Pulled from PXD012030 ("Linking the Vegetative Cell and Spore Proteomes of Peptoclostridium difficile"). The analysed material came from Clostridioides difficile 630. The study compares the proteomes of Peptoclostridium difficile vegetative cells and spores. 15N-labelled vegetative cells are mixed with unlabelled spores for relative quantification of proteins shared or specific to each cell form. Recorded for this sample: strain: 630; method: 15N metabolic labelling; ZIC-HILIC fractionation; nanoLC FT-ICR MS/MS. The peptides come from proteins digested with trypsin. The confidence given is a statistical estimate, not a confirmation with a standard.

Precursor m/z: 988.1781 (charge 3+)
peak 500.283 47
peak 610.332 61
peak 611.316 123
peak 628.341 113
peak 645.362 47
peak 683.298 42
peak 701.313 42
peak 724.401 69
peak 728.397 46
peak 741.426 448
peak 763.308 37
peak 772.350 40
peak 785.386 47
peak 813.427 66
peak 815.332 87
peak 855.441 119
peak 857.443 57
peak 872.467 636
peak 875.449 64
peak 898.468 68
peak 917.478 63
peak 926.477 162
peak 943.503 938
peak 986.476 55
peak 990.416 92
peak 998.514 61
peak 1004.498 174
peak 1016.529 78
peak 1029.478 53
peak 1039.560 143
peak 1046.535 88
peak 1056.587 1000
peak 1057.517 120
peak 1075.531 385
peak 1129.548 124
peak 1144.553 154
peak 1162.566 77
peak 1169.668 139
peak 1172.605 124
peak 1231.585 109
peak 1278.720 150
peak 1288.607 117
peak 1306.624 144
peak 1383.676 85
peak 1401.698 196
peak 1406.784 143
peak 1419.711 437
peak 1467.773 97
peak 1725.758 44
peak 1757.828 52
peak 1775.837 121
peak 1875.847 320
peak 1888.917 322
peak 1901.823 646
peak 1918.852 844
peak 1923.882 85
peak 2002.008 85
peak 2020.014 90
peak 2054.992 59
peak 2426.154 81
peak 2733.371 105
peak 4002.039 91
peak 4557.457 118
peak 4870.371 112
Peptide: IVGFDLTEEASSGITDGTILAMIQQQPK
Est. probability: 0.99
PTMs: none | Molecular formula: C129H212N32O45S | Monoisotopic mass: 2961.5005 Da | Precursor mass error: +4.0 ppm | Bond coverage: 14 of 27 | Protein match: ABC-type transport system, ribose-specific extracellular solute-binding protein (rbsB, Q18D38) | Organism: Clostridioides difficile | Measured neutral mass: 2961.512 Da | Stretches of unproven order: I1-L6, T7-E8, S12-G13, T15-T18, Q25-K28
Labelled peaks: y9 = 1056.59 | y8 = 943.50 | y7 = 872.47 | y6 = 741.43 | b14 = 1419.71 | b10 = 1075.53 | b19-H2O = 1888.92 | b14-H2O = 1401.70 | b9 = 1004.50 | y8-NH3 = 926.48 | b11-H2O = 1144.55 | b13 = 1306.62 | y9-NH3 = 1039.56 | y10 = 1169.67 | y5-NH3 = 611.32 | b18-H2O = 1775.84 | b10-H2O = 1057.52 | y7-NH3 = 855.44 | b13-H2O = 1288.61 | y5 = 628.34 | b12-H2O = 1231.59 | b20 = 2020.01 | b20-H2O = 2002.01 | b11 = 1162.57 | y6-NH3 = 724.40 | b8 = 875.45 | b8-H2O = 857.44 | b9-H2O = 986.48 | y4 = 500.28 | b6 = 645.36 | b7-H2O = 728.40